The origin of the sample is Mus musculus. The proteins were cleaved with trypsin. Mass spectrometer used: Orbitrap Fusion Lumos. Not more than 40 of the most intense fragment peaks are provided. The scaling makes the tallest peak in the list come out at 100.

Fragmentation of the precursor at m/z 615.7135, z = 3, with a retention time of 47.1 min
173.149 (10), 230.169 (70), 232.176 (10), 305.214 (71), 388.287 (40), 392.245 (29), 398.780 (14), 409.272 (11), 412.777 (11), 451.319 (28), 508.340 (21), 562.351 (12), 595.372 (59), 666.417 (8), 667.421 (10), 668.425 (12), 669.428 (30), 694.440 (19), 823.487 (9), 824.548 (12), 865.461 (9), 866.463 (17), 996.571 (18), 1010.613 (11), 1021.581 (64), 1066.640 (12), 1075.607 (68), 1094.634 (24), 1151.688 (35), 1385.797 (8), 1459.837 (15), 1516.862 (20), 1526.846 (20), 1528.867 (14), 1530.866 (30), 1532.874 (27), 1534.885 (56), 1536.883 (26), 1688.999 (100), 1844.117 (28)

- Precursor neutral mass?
  Neutral mass = 3 × (m/z − 1.00728) = 1844.119 Da.

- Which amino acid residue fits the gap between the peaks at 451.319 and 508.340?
  Delta = 57.021; match: glycine (G) (residue mass 57.021).

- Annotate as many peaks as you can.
  451.319 → y1 +K(tmtpro)
508.340 → y2 +G
595.372 → y3 +S
694.440 → y4 +V
823.487 → y5 +E
1021.581 → y7 +PT
392.245 → b1 +(tmtpro)-S
824.548 → b2 +K(tmtpro)
412.777 → b2++
1151.688 → b5 +PTE
305.214 → cleaved tag

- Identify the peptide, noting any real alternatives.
  (tmtpro)-SK(tmtpro)PTEVSGK(tmtpro) (confident)

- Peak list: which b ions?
  b1, b2 and b5.

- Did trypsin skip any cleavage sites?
  None were missed.

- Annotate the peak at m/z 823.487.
  The ion observed at m/z 823.487 is y5. It represents the last 5 residues (EVSGK), charge 1+.

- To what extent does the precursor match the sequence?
  With a calculated m/z of 615.7136, the error comes to -0.1 ppm.